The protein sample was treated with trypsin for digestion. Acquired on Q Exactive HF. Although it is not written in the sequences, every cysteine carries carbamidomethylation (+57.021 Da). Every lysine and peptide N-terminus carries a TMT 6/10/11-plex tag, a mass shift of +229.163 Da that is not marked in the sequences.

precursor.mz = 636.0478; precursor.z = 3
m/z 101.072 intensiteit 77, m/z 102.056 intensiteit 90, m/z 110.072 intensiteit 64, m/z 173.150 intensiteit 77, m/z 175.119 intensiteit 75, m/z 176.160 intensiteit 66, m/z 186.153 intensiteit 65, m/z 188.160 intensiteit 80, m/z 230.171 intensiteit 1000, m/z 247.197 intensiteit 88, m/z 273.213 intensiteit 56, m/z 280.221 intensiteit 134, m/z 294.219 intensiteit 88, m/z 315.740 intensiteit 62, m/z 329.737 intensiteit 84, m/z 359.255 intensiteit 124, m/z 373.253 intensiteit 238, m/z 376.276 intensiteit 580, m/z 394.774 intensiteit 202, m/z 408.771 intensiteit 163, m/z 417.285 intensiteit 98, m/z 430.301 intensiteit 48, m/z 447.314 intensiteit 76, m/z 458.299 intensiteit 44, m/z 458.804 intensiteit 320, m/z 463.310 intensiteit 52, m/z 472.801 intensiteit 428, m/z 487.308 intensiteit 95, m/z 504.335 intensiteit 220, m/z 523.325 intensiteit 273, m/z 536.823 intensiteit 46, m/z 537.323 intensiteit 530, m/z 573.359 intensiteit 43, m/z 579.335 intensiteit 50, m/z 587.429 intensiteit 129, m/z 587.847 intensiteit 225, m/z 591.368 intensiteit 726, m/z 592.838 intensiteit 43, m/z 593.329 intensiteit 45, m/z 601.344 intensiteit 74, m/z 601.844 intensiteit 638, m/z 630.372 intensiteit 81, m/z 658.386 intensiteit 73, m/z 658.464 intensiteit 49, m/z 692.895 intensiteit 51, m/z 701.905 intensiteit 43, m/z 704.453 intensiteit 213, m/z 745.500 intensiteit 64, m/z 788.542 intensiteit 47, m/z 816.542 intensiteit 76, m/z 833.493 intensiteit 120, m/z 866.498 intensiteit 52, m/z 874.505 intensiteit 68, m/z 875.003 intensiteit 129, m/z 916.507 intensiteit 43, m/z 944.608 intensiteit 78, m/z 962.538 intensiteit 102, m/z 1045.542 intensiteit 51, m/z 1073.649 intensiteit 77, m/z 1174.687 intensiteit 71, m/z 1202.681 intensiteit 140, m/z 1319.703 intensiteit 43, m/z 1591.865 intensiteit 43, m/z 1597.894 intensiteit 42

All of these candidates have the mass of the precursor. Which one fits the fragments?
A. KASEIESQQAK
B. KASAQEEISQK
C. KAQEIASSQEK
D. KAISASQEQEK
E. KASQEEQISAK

Candidate B.

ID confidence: 0.99
Explained peaks: immonium Q = 101.072, immonium E = 102.056, tag ion = 230.171, b1 2+ = 294.219, b2 2+ = 329.737, b3 2+ = 373.253, y1 = 376.276, b4 2+ = 408.771, b5 2+ = 472.801, y2-NH3 = 487.308, y2 = 504.335, b6 2+ = 537.323, y3-H2O = 573.359, b1 = 587.429, y3 = 591.368, b7-H2O 2+ = 592.838, b7-NH3 2+ = 593.329, b7 2+ = 601.844, p-NH3 3+ = 630.372, b8 2+ = 658.386, b2 = 658.464, b9-H2O 2+ = 692.895, b9 2+ = 701.905, y4 = 704.453, b3 = 745.500, a4 = 788.542, b4 = 816.542, y5 = 833.493, y6 = 962.538, a7 = 1174.687, b7 = 1202.681, y10 = 1319.703